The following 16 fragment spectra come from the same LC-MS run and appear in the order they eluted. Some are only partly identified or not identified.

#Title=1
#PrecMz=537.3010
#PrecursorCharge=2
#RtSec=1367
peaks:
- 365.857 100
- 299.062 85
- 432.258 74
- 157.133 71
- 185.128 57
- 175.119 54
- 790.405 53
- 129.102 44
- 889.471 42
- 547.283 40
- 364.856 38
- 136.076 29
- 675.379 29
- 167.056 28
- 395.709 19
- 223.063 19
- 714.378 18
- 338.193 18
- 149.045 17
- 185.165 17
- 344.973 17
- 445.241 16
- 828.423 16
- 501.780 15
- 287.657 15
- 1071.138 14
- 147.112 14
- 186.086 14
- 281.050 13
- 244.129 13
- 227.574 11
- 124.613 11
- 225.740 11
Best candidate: ALVDKDASVR
Estimated confidence: 0.99
Next best: none
Modifications: none
Molecular formula: C45H80N14O16
Theoretical neutral mass: 1072.5877 Da
Precursor error: -0.2 ppm
Fragment assignments: 157.133: a_2; 175.119: y_1; 185.128: b_2; 244.129: internal DK; 338.193: y_6(2+); 395.709: y_7(2+); 432.258: y_4; 445.241: y_8(2+); 501.780: y_9(2+); 547.283: y_5; 675.379: y_6; 790.405: y_7; 889.471: y_8

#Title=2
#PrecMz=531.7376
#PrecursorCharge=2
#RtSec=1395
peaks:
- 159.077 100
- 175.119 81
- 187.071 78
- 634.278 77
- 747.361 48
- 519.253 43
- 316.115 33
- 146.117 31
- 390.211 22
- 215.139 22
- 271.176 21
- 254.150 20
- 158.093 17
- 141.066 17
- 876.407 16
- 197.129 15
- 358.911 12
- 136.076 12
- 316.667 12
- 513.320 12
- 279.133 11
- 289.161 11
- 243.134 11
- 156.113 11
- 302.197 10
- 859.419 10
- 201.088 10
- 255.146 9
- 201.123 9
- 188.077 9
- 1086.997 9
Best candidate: DAELDETNR
Estimated confidence: 0.99
Next best: none
Modifications: none
Molecular formula: C41H67N13O20
Theoretical neutral mass: 1061.4625 Da
Precursor error: -1.8 ppm
Fragment assignments: 158.093: y_1-NH3; 159.077: a_2; 175.119: y_1; 187.071: b_2; 188.077: b_2 isotope; 201.088: internal AE; 215.139: internal EL-CO; 243.134: internal EL; 289.161: y_2; 316.115: b_3; 390.211: y_3; 519.253: y_4; 634.278: y_5; 747.361: y_6; 876.407: y_7

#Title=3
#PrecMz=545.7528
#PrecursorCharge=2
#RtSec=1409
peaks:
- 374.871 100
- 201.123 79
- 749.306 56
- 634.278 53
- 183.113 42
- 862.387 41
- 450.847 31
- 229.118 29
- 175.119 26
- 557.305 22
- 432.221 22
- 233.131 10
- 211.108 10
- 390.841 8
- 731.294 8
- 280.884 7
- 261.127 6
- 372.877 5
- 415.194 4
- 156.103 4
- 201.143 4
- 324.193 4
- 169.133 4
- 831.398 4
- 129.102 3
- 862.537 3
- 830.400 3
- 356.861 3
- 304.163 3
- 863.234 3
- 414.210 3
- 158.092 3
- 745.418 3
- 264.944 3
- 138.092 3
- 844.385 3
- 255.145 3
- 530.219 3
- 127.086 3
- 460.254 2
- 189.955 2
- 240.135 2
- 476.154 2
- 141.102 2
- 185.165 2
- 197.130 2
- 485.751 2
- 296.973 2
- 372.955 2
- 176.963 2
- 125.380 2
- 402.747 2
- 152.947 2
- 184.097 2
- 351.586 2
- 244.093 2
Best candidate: EVLDSDQER
Estimated confidence: 0.98
Next best: none
Modifications: none
Molecular formula: C43H71N13O20
Theoretical neutral mass: 1089.4938 Da
Precursor error: -2.6 ppm
Fragment assignments: 158.092: y_1-NH3; 175.119: y_1; 201.123: a_2; 211.108: b_2-H2O; 229.118: b_2; 244.093: internal DQ; 304.163: y_2; 324.193: b_3-H2O; 414.210: y_3-H2O; 415.194: y_3-NH3; 432.221: y_3; 530.219: y_4-NH3; 634.278: y_5; 731.294: y_6-H2O; 749.306: y_6; 844.385: y_7-H2O; 862.387: y_7

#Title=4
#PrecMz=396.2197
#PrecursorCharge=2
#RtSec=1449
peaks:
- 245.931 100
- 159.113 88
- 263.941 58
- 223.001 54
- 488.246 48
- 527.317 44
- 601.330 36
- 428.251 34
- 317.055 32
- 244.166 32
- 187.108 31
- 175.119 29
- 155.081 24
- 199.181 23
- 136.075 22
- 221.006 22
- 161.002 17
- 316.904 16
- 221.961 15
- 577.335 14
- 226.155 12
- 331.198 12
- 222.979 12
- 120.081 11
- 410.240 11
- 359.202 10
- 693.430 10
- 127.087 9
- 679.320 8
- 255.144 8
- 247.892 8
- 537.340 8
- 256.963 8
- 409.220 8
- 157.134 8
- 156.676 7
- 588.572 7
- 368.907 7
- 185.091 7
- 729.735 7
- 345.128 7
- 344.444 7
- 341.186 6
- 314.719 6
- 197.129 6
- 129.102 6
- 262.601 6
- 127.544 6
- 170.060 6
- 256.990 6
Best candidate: unidentified

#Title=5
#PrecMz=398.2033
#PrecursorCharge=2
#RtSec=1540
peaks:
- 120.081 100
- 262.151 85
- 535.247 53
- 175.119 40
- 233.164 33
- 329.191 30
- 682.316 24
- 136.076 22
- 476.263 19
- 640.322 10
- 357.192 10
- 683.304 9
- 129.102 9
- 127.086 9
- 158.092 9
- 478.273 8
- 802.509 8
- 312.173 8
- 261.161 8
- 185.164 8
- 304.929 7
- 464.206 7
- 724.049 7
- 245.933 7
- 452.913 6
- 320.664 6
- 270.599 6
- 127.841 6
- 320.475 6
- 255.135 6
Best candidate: LFASDSR
Estimated confidence: 0.85
Next best: none
Modifications: none
Molecular formula: C34H54N10O12
Theoretical neutral mass: 794.3923 Da
Precursor error: -0.3 ppm
Fragment assignments: 120.081: imm F; 158.092: y_1-NH3; 175.119: y_1; 233.164: a_2; 261.161: b_2; 262.151: y_2; 464.206: y_4; 535.247: y_5; 682.316: y_6

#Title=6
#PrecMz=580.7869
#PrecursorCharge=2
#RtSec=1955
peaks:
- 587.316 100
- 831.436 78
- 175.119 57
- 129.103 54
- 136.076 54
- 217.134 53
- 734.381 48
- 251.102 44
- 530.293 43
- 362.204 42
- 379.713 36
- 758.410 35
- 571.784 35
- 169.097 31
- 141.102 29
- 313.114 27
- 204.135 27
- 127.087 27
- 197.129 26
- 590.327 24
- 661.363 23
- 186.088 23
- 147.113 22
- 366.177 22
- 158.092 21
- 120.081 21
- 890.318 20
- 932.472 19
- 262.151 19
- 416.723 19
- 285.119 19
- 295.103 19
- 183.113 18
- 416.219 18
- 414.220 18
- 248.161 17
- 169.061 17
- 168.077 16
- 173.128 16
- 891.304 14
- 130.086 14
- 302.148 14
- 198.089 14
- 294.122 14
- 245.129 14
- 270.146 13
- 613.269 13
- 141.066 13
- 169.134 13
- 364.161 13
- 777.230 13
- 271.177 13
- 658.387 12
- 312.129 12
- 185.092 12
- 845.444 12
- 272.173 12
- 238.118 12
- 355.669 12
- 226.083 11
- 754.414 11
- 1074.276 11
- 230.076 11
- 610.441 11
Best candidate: QGGSPFGPAGTGK
Estimated confidence: 0.99
Next best: none
Modifications: none
Molecular formula: C50H77N15O17
Theoretical neutral mass: 1159.5622 Da
Precursor error: -2.5 ppm
Fragment assignments: 120.081: imm F; 129.103: y_1-H2O; 130.086: y_1-NH3; 147.113: y_1; 158.092: a_2; 168.077: b_2-H2O; 169.061: b_2-NH3; 186.088: b_2; 204.135: y_2; 226.083: b_3-NH3; 302.148: internal PFG; 312.129: b_4-H2O; 313.114: b_4-NH3; 362.204: y_4; 416.219: y_9(2+); 416.723: y_9(2+) isotope; 530.293: y_6; 571.784: precursor-H2O(2+); 587.316: y_7; 613.269: b_7-H2O; 734.381: y_8; 831.436: y_9

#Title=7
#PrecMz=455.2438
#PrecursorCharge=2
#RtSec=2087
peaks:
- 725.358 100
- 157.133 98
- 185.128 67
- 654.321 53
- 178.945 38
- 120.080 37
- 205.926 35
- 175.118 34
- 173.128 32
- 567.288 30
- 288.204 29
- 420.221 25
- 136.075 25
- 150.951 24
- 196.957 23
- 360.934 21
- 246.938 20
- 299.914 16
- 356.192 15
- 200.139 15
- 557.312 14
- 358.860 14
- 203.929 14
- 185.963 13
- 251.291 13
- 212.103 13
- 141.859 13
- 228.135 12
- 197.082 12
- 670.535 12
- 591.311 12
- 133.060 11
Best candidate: ALASFSGTR
Estimated confidence: 0.90
Next best: none
Modifications: none
Molecular formula: C39H64N12O13
Theoretical neutral mass: 908.4716 Da
Precursor error: +1.6 ppm
Fragment assignments: 120.080: imm F; 157.133: a_2; 175.118: y_1; 185.128: b_2; 420.221: y_4; 567.288: y_5; 654.321: y_6; 725.358: y_7

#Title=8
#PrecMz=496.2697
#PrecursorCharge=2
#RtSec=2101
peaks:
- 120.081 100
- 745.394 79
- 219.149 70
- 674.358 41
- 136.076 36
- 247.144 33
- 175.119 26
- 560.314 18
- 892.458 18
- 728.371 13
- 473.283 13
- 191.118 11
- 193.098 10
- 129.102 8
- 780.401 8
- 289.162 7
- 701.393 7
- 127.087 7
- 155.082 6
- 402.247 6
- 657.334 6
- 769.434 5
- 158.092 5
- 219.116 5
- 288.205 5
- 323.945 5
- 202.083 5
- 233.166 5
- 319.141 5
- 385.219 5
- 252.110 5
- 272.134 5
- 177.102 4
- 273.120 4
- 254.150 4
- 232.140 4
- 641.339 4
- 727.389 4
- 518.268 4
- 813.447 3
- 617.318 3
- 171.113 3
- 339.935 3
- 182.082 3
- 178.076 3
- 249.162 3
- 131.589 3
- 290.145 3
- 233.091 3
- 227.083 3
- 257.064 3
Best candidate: VFANSALNR
Estimated confidence: 0.99
Next best: none
Modifications: none
Molecular formula: C43H70N14O13
Theoretical neutral mass: 990.5247 Da
Precursor error: +0.2 ppm
Fragment assignments: 120.081: imm F; 158.092: y_1-NH3; 175.119: y_1; 202.083: internal NS; 219.149: a_2; 247.144: b_2; 272.134: y_2-NH3; 273.120: internal ANS; 289.162: y_2; 385.219: y_3-NH3; 402.247: y_3; 473.283: y_4; 560.314: y_5; 657.334: y_6-NH3; 674.358: y_6; 727.389: y_7-H2O; 728.371: y_7-NH3; 745.394: y_7; 892.458: y_8

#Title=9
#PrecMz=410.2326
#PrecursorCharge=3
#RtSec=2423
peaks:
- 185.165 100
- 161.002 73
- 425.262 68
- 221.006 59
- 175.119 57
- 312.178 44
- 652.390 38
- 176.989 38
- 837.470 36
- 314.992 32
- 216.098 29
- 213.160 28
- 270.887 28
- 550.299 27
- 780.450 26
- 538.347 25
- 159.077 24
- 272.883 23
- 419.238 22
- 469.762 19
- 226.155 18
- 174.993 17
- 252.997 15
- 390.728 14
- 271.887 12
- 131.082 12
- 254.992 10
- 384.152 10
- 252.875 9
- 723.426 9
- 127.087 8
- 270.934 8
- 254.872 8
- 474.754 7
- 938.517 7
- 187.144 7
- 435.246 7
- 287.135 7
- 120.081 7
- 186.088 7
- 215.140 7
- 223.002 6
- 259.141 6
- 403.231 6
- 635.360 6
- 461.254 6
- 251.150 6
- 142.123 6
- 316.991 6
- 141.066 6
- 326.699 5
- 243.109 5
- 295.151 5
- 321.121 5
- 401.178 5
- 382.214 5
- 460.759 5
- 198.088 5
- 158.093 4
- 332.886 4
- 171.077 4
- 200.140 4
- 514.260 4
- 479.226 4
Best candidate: SYVRAVQLHR
Estimated confidence: 0.50
Next best: none
Fragment assignments: 158.093: y_1-NH3; 175.119: y_1; 295.151: y_2-NH3; 312.178: y_2; 326.699: y_5(2+); 419.238: internal YVR; 425.262: y_3; 635.360: y_5-NH3; 652.390: y_5; 723.426: y_6

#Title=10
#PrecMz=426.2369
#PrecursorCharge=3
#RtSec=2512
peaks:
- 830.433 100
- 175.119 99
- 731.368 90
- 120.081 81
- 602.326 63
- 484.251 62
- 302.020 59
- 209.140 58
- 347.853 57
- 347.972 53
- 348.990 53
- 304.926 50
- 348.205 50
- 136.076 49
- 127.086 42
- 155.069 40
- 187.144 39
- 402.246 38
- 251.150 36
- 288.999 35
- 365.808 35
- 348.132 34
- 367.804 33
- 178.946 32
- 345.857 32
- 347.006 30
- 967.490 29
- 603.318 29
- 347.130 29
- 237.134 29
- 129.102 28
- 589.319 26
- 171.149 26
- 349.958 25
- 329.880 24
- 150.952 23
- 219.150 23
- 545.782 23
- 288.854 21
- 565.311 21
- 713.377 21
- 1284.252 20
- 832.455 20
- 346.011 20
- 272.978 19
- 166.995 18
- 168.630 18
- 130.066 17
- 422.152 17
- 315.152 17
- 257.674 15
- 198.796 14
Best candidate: VPLHVEAENLR
Estimated confidence: 0.95
Next best: none
Modifications: none
Molecular formula: C56H93N17O17
Theoretical neutral mass: 1275.6935 Da
Precursor error: -3.6 ppm
Fragment assignments: 175.119: y_1; 348.205: internal PLH; 402.246: y_3; 484.251: y_8(2+); 589.319: y_10(2+); 602.326: y_5; 731.368: y_6; 830.433: y_7; 967.490: y_8

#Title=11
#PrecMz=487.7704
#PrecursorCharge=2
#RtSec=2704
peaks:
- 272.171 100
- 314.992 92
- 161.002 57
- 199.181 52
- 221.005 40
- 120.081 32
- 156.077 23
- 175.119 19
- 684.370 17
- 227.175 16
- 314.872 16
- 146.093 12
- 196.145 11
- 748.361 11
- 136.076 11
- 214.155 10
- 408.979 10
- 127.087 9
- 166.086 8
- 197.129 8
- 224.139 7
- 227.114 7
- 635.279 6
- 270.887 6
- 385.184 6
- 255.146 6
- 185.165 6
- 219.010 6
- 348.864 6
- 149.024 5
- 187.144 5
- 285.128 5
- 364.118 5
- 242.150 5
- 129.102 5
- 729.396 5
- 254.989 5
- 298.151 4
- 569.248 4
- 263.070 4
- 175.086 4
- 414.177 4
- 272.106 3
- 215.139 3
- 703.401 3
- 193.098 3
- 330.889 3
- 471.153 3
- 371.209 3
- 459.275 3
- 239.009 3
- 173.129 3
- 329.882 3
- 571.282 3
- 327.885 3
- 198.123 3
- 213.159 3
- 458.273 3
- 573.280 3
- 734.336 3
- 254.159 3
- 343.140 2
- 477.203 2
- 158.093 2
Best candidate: LILTM(ox)DPR
Estimated confidence: 0.50
Next best: none
Fragment assignments: 158.093: y_1-NH3; 175.119: y_1; 199.181: a_2; 227.175: b_2; 254.159: y_2-H2O; 255.146: y_2-NH3; 272.171: y_2; 364.118: internal TM(ox)D; 477.203: internal LTM(ox)D; 571.282: y_5-CH4SO; 635.279: y_5; 684.370: y_6-CH4SO; 748.361: y_6

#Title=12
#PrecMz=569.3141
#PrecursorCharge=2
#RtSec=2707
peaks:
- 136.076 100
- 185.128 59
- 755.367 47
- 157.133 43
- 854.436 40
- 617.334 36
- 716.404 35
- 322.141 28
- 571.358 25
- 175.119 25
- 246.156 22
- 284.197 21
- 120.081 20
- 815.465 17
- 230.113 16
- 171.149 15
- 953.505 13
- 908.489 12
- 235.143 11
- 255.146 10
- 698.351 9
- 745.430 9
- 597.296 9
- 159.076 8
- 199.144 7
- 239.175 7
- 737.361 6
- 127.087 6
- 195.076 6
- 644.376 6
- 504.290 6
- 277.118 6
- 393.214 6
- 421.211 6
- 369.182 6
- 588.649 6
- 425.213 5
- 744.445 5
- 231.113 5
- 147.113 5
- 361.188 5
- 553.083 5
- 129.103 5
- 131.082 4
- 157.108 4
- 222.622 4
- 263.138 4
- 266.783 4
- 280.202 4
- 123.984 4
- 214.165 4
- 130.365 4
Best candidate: ALVVGTTASYR
Estimated confidence: 0.90
Next best: none
Modifications: none
Molecular formula: C50H84N14O16
Theoretical neutral mass: 1136.6190 Da
Precursor error: -4.7 ppm
Fragment assignments: 131.082: internal GT-CO; 136.076: imm Y; 157.108: y_1-H2O; 157.133: a_2; 159.076: internal GT; 171.149: internal VV-CO; 175.119: y_1; 185.128: b_2; 199.144: internal VV; 284.197: b_3; 322.141: internal ASY; 369.182: y_7-H2O(2+); 425.213: y_3; 597.296: y_5; 698.351: y_6; 737.361: y_7-H2O; 755.367: y_7; 854.436: y_8; 953.505: y_9

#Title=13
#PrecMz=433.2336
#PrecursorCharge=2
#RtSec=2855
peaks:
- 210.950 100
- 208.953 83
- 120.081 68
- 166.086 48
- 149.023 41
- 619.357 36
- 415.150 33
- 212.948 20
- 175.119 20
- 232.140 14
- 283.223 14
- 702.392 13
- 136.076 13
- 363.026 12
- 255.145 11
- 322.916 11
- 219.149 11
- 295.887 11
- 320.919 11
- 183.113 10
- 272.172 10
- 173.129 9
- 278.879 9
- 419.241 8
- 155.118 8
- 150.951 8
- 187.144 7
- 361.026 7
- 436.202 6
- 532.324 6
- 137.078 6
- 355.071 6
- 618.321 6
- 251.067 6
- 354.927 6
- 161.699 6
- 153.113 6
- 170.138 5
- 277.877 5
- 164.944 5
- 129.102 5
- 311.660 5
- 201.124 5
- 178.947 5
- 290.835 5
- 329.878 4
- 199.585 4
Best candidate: VM(ox)SIFPR
Estimated confidence: 0.90
Next best: none
Modifications: oxidation on M2
Molecular formula: C39H64N10O10S
Theoretical neutral mass: 864.4528 Da
Precursor error: -0.1 ppm
Fragment assignments: 120.081: imm F; 175.119: y_1; 183.113: b_2-CH4SO; 255.145: y_2-NH3; 272.172: y_2; 419.241: y_3; 532.324: y_4; 619.357: y_5; 702.392: y_6-CH4SO

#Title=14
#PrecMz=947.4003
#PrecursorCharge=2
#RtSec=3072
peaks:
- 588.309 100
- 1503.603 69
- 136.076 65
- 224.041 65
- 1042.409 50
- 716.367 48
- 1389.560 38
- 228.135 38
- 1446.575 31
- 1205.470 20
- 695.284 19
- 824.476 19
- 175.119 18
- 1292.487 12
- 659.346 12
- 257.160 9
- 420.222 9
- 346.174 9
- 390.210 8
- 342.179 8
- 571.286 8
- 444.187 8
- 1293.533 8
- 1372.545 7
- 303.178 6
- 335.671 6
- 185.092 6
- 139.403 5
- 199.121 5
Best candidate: not identified

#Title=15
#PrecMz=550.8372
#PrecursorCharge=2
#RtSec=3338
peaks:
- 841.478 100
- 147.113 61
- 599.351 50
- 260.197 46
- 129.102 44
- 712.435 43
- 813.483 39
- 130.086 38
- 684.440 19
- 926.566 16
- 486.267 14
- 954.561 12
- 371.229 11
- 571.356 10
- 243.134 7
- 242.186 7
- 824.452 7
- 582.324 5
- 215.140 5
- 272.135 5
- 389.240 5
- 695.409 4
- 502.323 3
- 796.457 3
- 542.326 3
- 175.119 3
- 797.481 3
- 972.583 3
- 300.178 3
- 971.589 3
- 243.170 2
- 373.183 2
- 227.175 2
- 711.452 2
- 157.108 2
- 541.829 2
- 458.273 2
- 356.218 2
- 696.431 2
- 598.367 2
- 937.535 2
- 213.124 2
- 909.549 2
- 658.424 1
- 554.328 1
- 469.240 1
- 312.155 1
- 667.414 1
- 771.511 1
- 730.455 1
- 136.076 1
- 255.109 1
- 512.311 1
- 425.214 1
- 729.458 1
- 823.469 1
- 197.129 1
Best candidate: KLGSVNLELK
Estimated confidence: 0.65
Next best: KLGSVLNELK (0.10)
Two adjacent residues could be the other way round.
Fragment assignments for the leading candidate: 129.102: y_1-H2O; 130.086: y_1-NH3; 147.113: y_1; 215.140: internal LE-CO; 242.186: b_2; 243.134: internal LE; 243.170: y_2-NH3; 260.197: y_2; 300.178: b_6(2+); 356.218: internal LEL; 371.229: y_3-H2O; 389.240: y_3; 502.323: y_4; 541.829: precursor-H2O(2+); 542.326: precursor-NH3(2+); 571.356: a_6; 582.324: b_6-NH3; 599.351: b_6; 684.440: a_7; 695.409: b_7-NH3; 712.435: b_7; 813.483: a_8; 823.469: b_8-H2O; 824.452: b_8-NH3; 841.478: b_8; 926.566: a_9; 937.535: b_9-NH3; 954.561: b_9

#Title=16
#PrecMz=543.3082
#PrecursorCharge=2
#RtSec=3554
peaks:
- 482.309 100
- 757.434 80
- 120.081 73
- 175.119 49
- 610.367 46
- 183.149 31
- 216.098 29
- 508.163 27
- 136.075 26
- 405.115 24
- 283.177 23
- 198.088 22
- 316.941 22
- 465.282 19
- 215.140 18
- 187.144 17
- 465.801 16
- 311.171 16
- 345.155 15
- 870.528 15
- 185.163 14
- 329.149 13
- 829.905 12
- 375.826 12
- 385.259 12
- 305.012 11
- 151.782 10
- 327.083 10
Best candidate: GGTLFQPPLR
Estimated confidence: 0.99
Next best: none
Modifications: none
Molecular formula: C50H80N14O13
Theoretical neutral mass: 1084.6029 Da
Precursor error: -1.0 ppm
Fragment assignments: 120.081: imm F; 175.119: y_1; 187.144: internal TL-CO; 198.088: b_3-H2O; 215.140: internal TL; 216.098: b_3; 311.171: b_4-H2O; 385.259: y_3; 465.282: y_4-NH3; 482.309: y_4; 610.367: y_5; 757.434: y_6; 870.528: y_7

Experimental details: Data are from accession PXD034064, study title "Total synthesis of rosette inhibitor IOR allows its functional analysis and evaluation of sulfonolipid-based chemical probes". Proteolysis: trypsin.